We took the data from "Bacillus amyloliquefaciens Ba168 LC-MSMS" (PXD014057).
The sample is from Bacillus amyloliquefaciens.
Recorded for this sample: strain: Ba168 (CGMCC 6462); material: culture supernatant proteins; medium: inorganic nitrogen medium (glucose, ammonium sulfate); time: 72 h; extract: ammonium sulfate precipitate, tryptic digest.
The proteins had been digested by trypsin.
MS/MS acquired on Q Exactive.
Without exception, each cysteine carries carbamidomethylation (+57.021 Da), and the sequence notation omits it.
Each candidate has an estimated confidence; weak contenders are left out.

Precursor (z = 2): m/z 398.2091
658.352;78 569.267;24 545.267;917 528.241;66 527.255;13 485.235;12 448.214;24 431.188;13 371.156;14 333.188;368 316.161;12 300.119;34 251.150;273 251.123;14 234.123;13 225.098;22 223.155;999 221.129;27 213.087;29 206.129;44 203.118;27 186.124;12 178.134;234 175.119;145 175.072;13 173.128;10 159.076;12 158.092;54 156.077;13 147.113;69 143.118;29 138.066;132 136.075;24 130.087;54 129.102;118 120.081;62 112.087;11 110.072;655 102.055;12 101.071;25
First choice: HIPDSAR (confidence 99%)
Modified residues: none | Formula: C33H54N12O11 | Precursor mass error: +0.2 ppm | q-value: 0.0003 | Protein's organism: Bacillus amyloliquefaciens
Identified fragments:
110.072,immonium H
112.087,immonium R-NH3
158.092,y1-NH3
159.076,SA internal
175.119,y1
213.087,PD internal
223.155,a2
251.150,b2
300.119,PDS internal
316.161,y3-NH3
333.188,y3
371.156,PDSA internal
431.188,y4-NH3
448.214,y4
527.255,y5-H2O
528.241,y5-NH3
545.267,y5
658.352,y6